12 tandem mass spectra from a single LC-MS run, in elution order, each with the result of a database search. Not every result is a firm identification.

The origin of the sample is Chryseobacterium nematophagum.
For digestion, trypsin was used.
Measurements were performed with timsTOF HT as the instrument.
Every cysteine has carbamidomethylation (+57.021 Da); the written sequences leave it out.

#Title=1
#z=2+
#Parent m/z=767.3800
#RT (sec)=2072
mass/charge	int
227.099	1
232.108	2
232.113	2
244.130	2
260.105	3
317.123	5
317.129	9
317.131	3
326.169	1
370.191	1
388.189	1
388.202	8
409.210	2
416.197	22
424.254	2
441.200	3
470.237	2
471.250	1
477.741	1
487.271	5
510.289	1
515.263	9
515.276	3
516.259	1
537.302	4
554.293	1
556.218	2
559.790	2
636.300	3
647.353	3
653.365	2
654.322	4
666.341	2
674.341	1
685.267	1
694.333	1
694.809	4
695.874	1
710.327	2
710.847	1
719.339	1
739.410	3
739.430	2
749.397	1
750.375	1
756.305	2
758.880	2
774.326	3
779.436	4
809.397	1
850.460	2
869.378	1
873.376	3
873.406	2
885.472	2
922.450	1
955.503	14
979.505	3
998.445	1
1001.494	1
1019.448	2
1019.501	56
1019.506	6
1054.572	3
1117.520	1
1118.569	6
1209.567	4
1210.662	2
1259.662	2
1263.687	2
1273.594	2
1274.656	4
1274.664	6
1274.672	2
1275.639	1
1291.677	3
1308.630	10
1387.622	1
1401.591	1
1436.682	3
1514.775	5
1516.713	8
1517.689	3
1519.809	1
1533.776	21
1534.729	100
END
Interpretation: CVGVVPM(+15.99)QCLQVK
Confidence in the match: secure
Measured neutral mass: 1532.745 Da; Cleavage: one end was not made by the enzyme; Order not shown by the fragments: C1-V2, M7-Q8, C9-K13
Annotation: 232.113 [a2]; 260.105 [b2]; 317.129 [b3]; 388.202 [a4]; 416.197 [b4]; 487.271 [a5]; 515.263 [b5]; 559.790 [y9^2+]; 647.353 [y5]; 774.326 [int(PM(+15.99)QCLQ)]; 922.450 [y7]; 955.503 [y8-CH4SO]; 1019.501 [y8]; 1054.572 [y9-CH4SO]; 1118.569 [y9]; 1210.662 [y11-CH4SO]; 1274.656 [y11]

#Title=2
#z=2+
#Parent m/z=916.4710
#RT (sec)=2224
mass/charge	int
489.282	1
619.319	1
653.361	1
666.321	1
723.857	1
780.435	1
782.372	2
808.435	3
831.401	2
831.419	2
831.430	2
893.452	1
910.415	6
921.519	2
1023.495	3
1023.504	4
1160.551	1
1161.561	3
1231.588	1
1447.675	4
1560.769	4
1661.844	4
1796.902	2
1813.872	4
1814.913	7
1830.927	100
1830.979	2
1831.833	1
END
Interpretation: GITINTAHIEYETVN(+0.98)R
Confidence in the match: uncertain
Measured neutral mass: 1830.927 Da
Annotation: 653.361 [b7-H2O]; 780.435 [a8]; 782.372 [y6]; 808.435 [b8]; 831.419 [y14^2+]; 921.519 [b9]; 1161.561 [y9]; 1447.675 [y12]; 1560.769 [y13]

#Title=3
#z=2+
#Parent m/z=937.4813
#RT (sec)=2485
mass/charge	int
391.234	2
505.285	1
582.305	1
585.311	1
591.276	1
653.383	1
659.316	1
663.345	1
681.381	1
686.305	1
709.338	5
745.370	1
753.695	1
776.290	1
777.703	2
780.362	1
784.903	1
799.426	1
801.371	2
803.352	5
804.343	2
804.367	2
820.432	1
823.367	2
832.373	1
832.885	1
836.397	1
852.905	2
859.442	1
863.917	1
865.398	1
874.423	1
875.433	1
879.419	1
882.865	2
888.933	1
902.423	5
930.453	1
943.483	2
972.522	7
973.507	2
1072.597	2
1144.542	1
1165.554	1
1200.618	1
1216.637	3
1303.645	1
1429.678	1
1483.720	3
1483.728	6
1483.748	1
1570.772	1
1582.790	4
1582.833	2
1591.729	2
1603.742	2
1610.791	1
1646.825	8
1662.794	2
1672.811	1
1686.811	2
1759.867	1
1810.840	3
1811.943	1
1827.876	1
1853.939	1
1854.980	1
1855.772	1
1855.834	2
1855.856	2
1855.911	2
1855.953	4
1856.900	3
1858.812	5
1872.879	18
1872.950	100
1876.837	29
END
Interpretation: YKVPQ(+0.98)LEIVPN(+0.98)SAEER
Confidence in the match: uncertain
Measured neutral mass: 1872.948 Da
Annotation: 391.234 [b3]; 591.276 [y5]; 803.352 [y7]; 859.442 [b7]; 902.423 [y8]; 972.522 [b8]; 1144.542 [y10]; 1483.728 [y13]; 1570.772 [b14]; 1582.790 [y14]

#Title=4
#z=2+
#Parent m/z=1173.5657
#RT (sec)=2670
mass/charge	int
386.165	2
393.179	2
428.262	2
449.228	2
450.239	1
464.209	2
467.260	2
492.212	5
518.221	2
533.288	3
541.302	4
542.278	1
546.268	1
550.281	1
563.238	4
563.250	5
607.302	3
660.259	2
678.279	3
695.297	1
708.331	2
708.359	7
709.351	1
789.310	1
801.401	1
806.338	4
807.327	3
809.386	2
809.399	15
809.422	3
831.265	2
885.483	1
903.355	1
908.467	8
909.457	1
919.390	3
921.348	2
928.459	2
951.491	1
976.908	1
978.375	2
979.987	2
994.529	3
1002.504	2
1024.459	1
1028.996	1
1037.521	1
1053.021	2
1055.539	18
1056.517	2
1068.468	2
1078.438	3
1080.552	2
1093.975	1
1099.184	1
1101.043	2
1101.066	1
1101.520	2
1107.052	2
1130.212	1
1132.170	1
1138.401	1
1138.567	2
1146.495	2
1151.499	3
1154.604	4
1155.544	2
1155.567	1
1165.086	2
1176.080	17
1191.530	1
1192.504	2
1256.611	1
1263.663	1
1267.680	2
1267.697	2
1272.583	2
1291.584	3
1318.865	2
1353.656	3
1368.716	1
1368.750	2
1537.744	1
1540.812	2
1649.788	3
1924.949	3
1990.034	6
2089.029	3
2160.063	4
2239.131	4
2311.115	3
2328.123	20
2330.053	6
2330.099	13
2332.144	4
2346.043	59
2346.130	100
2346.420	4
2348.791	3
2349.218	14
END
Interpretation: DAAYAADQN(+0.98)GTLVFVTTGTGTSGK
Confidence in the match: probable
Lower-ranked matches: DAAYAADQ(+0.98)NGTLVFVTTGTGTSGK - outside chance
Measured neutral mass: 2345.117 Da; Order not shown by the fragments: D1-A2, Y4-A5, G20-K24
Annotation for the first candidate: 449.228 [y5]; 492.212 [b5]; 550.281 [y6]; 563.250 [b6]; 607.302 [y7]; 660.259 [b7-H2O]; 678.279 [b7]; 708.359 [y8]; 789.310 [b8-NH3]; 806.338 [b8]; 809.399 [y9]; 903.355 [b9-H2O]; 908.467 [y10]; 921.348 [b9]; 978.375 [b10]; 1037.521 [y11-H2O]; 1055.539 [y11]; 1107.052 [y23-H2O^2+]; 1154.604 [y12]; 1192.504 [b12]; 1267.697 [y13]; 1291.584 [b13]; 1368.750 [y14]; 1537.744 [b15]; 1540.812 [y16]; 2089.029 [y21]; 2160.063 [y22]; 2346.130 [precursor]

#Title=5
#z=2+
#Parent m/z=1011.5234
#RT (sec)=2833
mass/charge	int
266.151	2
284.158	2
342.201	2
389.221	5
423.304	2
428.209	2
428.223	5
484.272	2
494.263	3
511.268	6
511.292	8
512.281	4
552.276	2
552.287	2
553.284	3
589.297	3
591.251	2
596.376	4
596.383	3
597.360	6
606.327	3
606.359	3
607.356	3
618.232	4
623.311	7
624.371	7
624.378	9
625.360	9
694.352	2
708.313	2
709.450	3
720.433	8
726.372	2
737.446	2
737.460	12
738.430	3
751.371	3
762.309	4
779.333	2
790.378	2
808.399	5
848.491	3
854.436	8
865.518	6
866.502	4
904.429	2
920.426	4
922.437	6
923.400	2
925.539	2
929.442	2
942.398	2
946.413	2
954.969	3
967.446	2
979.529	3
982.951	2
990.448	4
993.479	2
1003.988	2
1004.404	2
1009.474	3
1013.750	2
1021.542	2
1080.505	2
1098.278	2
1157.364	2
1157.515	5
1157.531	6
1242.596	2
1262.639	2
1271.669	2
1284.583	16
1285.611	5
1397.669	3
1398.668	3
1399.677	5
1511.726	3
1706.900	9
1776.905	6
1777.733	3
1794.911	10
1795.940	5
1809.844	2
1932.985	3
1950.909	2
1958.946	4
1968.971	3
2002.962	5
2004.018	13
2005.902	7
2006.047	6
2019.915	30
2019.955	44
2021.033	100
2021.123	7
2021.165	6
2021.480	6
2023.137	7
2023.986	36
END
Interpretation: LNSPVIIQ(+0.98)FSNGGAAYNAGK
Confidence in the match: uncertain
Measured neutral mass: 2021.032 Da
Annotation: 389.221 [y4]; 494.263 [b5-NH3]; 511.292 [b5]; 552.276 [y5]; 596.376 [a6]; 606.359 [b6-H2O]; 607.356 [b6-NH3]; 623.311 [y6]; 624.371 [b6]; 694.352 [y7]; 720.433 [b7-NH3]; 737.460 [b7]; 751.371 [y8]; 808.399 [y9]; 848.491 [b8-H2O]; 854.436 [y17^2+]; 866.502 [b8]; 922.437 [y10]; 954.969 [y19^2+]; 1009.474 [y11]; 1271.669 [b12]; 1398.668 [y14]; 1511.726 [y15]; 1776.905 [y18-H2O]; 1794.911 [y18]

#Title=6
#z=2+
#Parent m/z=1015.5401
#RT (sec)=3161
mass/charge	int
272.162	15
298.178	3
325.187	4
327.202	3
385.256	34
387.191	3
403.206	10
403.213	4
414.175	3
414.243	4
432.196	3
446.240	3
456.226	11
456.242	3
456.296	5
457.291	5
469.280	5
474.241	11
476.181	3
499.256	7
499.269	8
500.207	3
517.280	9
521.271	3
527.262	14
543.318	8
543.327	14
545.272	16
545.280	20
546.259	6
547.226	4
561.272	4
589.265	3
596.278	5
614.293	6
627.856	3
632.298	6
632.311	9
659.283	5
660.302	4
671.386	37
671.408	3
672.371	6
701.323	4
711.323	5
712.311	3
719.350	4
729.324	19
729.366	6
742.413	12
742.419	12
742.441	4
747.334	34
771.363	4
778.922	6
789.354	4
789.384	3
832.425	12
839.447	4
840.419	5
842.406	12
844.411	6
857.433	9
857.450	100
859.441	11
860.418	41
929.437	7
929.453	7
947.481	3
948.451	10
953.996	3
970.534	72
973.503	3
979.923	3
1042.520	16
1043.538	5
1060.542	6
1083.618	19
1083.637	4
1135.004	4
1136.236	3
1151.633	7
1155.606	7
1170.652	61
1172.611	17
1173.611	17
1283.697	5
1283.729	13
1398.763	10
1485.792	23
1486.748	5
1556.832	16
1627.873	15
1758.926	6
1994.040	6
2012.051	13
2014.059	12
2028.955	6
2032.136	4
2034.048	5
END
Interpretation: SLAMAASDISLLDAQSAPLR
Confidence in the match: secure
Measured neutral mass: 2029.066 Da; Cleavage: one end was not made by the enzyme; Order not shown by the fragments: S1-A3, P18-R20
Annotation: 272.162 [b3]; 385.256 [y3]; 387.191 [int(ASDI)]; 403.206 [b4]; 456.226 [b5-H2O]; 456.296 [y4]; 474.241 [b5]; 517.280 [a6]; 527.262 [b6-H2O]; 543.327 [y5]; 545.272 [b6]; 614.293 [b7-H2O]; 632.311 [b7]; 671.386 [y6]; 729.324 [b8-H2O]; 742.419 [y7]; 747.334 [b8]; 778.922 [y15^2+]; 832.425 [a9]; 839.447 [y8-H2O]; 840.419 [y8-NH3]; 842.406 [b9-H2O]; 857.450 [y8]; 860.418 [b9]; 929.437 [b10-H2O]; 970.534 [y9]; 1042.520 [b11-H2O]; 1060.542 [b11]; 1083.618 [y10]; 1155.606 [b12-H2O]; 1170.652 [y11]; 1173.611 [b12]; 1283.729 [y12]; 1398.763 [y13]; 1485.792 [y14]; 1556.832 [y15]; 1627.873 [y16]; 1758.926 [y17]

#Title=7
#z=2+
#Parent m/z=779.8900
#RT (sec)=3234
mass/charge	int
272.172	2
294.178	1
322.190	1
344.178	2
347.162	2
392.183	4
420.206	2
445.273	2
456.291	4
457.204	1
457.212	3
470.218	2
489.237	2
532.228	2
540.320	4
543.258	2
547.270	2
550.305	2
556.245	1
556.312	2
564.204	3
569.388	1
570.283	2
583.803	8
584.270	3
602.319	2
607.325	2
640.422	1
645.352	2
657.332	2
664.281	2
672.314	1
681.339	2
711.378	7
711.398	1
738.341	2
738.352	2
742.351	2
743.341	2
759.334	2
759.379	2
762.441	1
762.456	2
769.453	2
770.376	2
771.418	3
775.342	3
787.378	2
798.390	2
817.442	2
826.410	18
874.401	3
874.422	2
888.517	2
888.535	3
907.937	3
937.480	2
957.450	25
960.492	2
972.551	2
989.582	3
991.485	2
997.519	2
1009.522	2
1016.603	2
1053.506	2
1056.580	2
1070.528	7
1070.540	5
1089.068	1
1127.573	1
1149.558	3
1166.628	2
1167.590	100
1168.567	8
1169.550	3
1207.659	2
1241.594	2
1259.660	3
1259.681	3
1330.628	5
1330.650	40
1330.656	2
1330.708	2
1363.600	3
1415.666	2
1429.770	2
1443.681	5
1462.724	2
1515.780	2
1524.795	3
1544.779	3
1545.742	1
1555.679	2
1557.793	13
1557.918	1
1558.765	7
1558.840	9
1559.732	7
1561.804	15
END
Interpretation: EVYPIMN(+0.98)GNFVFK
Confidence in the match: secure
Measured neutral mass: 1557.765 Da; Order not shown by the fragments: E1-V2, G8-N9, F10-V11, F12-K13
Annotation: 294.178 [y2]; 392.183 [b3]; 457.212 [int(PIMN(+0.98))]; 489.237 [b4]; 540.320 [y4]; 602.319 [b5]; 711.378 [y6]; 826.410 [y7]; 957.450 [y8]; 1053.506 [y9-NH3]; 1070.540 [y9]; 1167.590 [y10]; 1330.650 [y11]; 1558.765 [precursor]

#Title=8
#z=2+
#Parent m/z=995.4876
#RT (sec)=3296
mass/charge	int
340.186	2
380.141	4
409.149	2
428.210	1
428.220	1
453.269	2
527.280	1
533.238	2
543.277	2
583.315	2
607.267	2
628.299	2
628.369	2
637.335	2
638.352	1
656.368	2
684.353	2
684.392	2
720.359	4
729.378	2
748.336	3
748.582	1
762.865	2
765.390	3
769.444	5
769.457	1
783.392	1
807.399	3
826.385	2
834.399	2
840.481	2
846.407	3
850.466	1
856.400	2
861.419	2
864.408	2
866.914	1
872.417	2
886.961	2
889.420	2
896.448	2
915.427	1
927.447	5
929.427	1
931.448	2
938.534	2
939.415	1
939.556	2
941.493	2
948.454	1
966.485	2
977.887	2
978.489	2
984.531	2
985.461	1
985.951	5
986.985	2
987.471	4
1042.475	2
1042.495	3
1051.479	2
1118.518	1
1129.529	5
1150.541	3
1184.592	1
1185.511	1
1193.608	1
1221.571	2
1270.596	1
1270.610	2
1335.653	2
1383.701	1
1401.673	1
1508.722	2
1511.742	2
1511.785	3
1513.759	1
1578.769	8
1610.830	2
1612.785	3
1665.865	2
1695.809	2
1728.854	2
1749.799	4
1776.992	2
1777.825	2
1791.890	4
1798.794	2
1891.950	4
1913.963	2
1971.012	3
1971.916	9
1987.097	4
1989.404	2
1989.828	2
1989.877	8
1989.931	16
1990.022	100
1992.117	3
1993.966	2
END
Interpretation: TDYVQLN(+0.98)LNYQQQFSK
Confidence in the match: outside chance
Measured neutral mass: 1988.961 Da
Annotation: 380.141 [b3]; 607.267 [b5]; 637.335 [y5]; 720.359 [b6]; 765.390 [y6]; 931.448 [b8-NH3]; 948.454 [b8]; 986.985 [precursor-NH3^2+]; 1042.495 [y8]; 1270.610 [y10]; 1383.701 [y11]; 1511.742 [y12]; 1610.830 [y13]

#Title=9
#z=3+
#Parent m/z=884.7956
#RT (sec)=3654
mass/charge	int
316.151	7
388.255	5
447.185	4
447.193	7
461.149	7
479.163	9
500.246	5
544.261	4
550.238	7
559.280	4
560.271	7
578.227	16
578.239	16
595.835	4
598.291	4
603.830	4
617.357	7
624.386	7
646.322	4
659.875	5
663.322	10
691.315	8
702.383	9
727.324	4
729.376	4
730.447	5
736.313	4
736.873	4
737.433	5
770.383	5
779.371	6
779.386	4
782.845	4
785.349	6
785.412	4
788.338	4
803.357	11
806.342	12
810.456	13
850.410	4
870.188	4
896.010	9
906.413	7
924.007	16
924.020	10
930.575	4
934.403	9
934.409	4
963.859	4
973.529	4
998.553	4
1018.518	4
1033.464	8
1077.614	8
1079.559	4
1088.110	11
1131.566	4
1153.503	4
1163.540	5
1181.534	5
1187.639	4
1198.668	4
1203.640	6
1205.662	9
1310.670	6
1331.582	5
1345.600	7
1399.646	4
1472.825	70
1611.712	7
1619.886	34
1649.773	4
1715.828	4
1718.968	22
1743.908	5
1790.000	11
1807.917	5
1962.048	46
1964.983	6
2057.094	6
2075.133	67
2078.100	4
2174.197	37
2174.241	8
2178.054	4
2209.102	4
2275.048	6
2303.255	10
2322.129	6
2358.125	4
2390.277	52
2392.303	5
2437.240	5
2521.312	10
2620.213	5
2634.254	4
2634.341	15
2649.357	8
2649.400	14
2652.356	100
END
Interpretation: MMSQ(+0.98)VLDGAVFPGIQGGPLEHVIAGK
Confidence in the match: probable
Measured neutral mass: 2651.365 Da; Order not shown by the fragments: P12-G13, G16-E20, H21-V22, I23-K26
Annotation: 316.151 [int(SQ(+0.98)V)]; 388.255 [y4]; 447.193 [int(MSQ(+0.98)V)]; 461.149 [b4-H2O]; 479.163 [b4]; 550.238 [a5]; 578.227 [b5]; 624.386 [y6]; 659.875 [y13^2+]; 663.322 [a6]; 691.315 [b6]; 788.338 [b7-H2O]; 806.342 [b7]; 810.456 [y16^2+]; 906.413 [a9]; 924.007 [y19^2+]; 934.403 [b9]; 1033.464 [b10]; 1077.614 [y11]; 1187.639 [y12-H2O]; 1205.662 [y12]; 1472.825 [y15]; 1619.886 [y16]; 1718.968 [y17]; 1790.000 [y18]; 1962.048 [y20]; 2057.094 [y21-H2O]; 2075.133 [y21]; 2174.197 [y22]; 2303.255 [y23]; 2390.277 [y24]; 2521.312 [y25]; 2652.356 [precursor]

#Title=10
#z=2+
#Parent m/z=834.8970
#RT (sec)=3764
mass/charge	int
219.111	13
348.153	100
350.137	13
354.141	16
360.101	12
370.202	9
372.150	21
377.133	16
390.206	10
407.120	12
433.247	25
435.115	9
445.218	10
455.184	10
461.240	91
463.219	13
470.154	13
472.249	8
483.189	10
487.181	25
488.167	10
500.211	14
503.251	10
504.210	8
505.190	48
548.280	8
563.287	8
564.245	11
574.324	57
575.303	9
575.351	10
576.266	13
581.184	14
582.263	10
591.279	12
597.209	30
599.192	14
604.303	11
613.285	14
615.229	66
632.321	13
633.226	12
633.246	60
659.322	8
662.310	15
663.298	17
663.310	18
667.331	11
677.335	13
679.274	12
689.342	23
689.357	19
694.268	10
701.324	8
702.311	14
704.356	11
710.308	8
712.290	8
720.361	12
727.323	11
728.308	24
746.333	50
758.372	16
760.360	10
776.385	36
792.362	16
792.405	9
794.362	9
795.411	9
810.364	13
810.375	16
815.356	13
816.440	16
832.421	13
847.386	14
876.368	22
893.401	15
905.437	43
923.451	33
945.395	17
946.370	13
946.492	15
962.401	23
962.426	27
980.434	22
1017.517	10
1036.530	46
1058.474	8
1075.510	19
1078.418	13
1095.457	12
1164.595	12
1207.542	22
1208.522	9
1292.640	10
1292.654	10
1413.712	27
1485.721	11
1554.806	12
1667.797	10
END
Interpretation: AFEIIDSFLQQNEN(+0.98)
Confidence in the match: probable
Measured neutral mass: 1667.779 Da; Order not shown by the fragments: A1-F2, N12-N14
Annotation: 219.111 [b2]; 348.153 [b3]; 350.137 [int(DSF)]; 354.141 [int(QNE-H2O)]; 360.101 [y3-NH3]; 372.150 [int(QNE)]; 377.133 [y3]; 433.247 [a4]; 461.240 [b4]; 463.219 [int(IDSF)]; 487.181 [y4-H2O]; 488.167 [y4-NH3]; 500.211 [int(QQNE)]; 505.190 [y4]; 574.324 [b5]; 615.229 [y5-H2O]; 633.246 [y5]; 689.357 [b6]; 746.333 [y6]; 758.372 [b7-H2O]; 776.385 [b7]; 876.368 [y7-NH3]; 893.401 [y7]; 905.437 [b8-H2O]; 923.451 [b8]; 962.426 [y8-H2O]; 980.434 [y8]; 1036.530 [b9]; 1095.457 [y9]; 1164.595 [b10]; 1292.654 [b11]

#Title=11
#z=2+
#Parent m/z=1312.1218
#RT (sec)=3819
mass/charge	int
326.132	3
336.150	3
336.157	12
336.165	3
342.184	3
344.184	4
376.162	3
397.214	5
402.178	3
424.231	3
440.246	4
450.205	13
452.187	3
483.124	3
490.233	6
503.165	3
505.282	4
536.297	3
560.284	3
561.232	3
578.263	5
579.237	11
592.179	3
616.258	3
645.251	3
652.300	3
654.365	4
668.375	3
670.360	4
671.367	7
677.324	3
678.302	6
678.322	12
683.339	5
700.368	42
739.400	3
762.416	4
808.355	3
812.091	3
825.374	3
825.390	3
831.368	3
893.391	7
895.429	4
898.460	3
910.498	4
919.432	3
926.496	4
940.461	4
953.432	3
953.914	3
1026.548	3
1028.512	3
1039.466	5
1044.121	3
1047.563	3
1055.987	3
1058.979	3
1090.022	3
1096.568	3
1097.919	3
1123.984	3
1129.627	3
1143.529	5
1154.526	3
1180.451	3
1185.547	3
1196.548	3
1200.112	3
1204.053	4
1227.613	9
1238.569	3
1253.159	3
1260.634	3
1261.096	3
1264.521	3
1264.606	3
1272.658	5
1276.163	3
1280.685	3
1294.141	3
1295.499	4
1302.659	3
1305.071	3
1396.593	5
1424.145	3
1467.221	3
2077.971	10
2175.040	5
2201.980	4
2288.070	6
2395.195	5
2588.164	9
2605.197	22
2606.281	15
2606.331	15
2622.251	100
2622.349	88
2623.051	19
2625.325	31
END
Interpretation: NEVFPIPLDAMNQSNGAFVQ(+0.98)NPGY
Confidence in the match: favoured
Lower-ranked matches: NEVFPIPLDAMNQSN(+0.98)GAFVQNPGY - outside chance
Measured neutral mass: 2622.229 Da
Annotation for the first candidate: 326.132 [b3-NH3]; 336.157 [y3]; 450.205 [y4]; 490.233 [b4]; 579.237 [y5]; 678.302 [y6]; 683.339 [b6-NH3]; 700.368 [b6]; 808.355 [y7-NH3]; 825.374 [y7]; 910.498 [b8]; 953.432 [y9]; 1096.568 [b10]; 1154.526 [y11]; 1227.613 [b11]; 1396.593 [y13]; 2288.070 [b21]

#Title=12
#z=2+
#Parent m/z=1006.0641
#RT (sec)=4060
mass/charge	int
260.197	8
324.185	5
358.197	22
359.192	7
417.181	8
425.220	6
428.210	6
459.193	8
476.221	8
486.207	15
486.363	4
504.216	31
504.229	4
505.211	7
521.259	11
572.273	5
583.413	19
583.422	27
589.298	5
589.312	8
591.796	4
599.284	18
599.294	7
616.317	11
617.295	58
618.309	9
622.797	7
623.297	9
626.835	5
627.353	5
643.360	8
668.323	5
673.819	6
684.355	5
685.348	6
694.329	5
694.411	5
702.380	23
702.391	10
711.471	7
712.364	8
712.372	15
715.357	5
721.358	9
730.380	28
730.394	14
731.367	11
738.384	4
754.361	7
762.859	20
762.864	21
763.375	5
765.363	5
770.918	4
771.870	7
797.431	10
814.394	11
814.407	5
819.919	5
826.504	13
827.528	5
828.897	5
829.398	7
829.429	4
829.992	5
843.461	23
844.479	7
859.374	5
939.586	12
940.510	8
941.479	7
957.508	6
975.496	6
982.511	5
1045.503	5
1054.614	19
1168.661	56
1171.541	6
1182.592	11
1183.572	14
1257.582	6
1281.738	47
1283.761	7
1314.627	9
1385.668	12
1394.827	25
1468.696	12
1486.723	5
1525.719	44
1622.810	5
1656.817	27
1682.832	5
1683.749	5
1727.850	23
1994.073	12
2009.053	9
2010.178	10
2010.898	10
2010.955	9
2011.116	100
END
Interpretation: LSGMN(+0.98)IIINDLDQPLIIK
Confidence in the match: probable
Measured neutral mass: 2010.114 Da; Order not shown by the fragments: L1-N5, I17-K18
Annotation: 260.197 [y2]; 417.181 [int(GMN(+0.98)I)]; 486.207 [b5-H2O]; 486.363 [y4]; 504.216 [b5]; 583.422 [y5]; 589.298 [a6]; 599.284 [b6-H2O]; 617.295 [b6]; 702.380 [a7]; 711.471 [y6]; 712.372 [b7-H2O]; 730.380 [b7]; 826.504 [y7]; 843.461 [b8]; 939.586 [y8]; 940.510 [y17-H2O^2+]; 957.508 [b9]; 1054.614 [y9]; 1168.661 [y10]; 1281.738 [y11]; 1394.827 [y12]; 2011.116 [precursor]